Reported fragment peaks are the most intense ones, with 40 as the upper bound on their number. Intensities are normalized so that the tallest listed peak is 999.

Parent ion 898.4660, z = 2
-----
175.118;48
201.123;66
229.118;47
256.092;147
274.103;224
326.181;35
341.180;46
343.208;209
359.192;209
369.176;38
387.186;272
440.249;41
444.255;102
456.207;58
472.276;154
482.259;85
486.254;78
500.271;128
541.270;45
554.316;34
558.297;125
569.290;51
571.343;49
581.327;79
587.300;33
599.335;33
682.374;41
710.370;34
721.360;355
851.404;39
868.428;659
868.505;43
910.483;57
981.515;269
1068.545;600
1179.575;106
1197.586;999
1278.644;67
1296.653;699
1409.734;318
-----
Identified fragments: y10 = 1197.59 | y11 = 1296.65 | y7 = 868.43 | y9 = 1068.55 | y6 = 721.36 | y12 = 1409.73 | b4 = 387.19 | y8 = 981.52 | b3 = 274.10 | a4 = 359.19 | y3 = 343.21 | a5 = 472.28 | b3-H2O = 256.09 | b5 = 500.27 | y5 = 558.30 | y10-H2O = 1179.58 | y4 = 444.26 | b5-H2O = 482.26 | b6-H2O = 581.33 | y11-H2O = 1278.64 | int SL = 201.12 | b9-H2O = 910.48 | a6 = 571.34 | y1 = 175.12 | int DI = 229.12 | y5-NH3 = 541.27 | y7-NH3 = 851.40 | b4-H2O = 369.18 | y3-NH3 = 326.18 | b7-H2O = 710.37 | b6 = 599.34
Best hit: GTDILVESLFYNTPAR - firm, 99%
Formula: C81H126N20O26; Monoisotopic mass: 1794.9152 Da; Precursor error: +1.2 ppm; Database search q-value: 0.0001; Residues the ladder does not order: G1-D3, P14-A15

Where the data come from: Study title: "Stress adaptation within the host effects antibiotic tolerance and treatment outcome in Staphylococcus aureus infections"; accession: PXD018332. The analysed material came from Staphylococcus aureus. Sample details: extract: insoluble protein fraction, trypsin digest. The digesting enzyme was trypsin. Which instrument? Q Exactive.